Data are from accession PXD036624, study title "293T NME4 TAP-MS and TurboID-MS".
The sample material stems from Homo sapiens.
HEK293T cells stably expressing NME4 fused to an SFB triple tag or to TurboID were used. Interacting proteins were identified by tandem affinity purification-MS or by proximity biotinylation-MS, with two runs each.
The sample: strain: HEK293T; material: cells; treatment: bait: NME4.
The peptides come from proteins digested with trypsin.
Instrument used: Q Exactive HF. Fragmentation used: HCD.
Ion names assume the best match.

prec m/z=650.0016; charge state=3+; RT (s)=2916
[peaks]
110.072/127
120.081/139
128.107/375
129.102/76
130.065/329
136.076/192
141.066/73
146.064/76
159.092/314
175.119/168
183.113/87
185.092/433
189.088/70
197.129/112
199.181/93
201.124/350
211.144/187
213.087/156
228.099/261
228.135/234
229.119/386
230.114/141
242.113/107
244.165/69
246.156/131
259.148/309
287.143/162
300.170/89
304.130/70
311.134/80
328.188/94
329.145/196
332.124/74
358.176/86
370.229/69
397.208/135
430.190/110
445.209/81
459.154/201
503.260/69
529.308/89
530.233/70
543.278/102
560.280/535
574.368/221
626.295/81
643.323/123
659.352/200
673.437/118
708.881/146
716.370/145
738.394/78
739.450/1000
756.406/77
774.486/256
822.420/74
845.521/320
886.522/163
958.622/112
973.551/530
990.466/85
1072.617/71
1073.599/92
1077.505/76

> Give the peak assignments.
129.10 [y1-H2O+], 259.15 [a2+], 287.14 [b2+], 445.21 [b4+], 574.37 [y5+], 673.44 [y6+], 708.88 [y13++], 774.49 [y7+], 822.42 [y16-H2O++], 845.52 [y8+]

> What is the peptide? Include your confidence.
(+26.02)-IM(+15.99)ASSPDMDLATVSALRK 90%

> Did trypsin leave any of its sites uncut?
The count is 1, after R17.

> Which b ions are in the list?
b2 and b4.

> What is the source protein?
Pyrroline-5-carboxylate reductase 1, mitochondrial (PYCR1, P32322), residues 30 to 47.

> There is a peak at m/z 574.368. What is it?
Ion y5+ is the peak at m/z 574.368: the last 5 residues (SALRK), charge 1+.